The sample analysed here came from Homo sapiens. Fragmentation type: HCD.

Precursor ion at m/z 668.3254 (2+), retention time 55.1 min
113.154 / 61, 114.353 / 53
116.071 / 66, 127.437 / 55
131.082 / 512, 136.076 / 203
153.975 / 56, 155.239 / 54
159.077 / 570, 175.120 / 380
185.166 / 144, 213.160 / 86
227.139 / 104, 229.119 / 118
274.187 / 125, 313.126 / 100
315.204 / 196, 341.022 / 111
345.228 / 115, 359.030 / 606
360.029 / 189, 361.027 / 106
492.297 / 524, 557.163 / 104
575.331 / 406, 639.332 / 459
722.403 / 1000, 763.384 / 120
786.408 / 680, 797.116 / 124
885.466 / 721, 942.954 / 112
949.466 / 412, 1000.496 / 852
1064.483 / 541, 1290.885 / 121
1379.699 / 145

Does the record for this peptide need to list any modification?
Yes. Modification entry: oxidation on M7.

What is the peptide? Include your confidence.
{"SALDYFM(ox)FAVR": 0.99}

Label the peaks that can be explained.
131.082  a2
136.076  Imm-Y
159.077  b2
175.120  y1
229.119  internal-LD
274.187  y2
345.228  y3
492.297  y4
575.331  y5-CH4SO
639.332  y5
722.403  y6-CH4SO
786.408  y6
885.466  y7-CH4SO
949.466  y7
1000.496  y8-CH4SO
1064.483  y8

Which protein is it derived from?
Opioid growth factor receptor (OGFR, Q9NZT2), residues 252 to 262.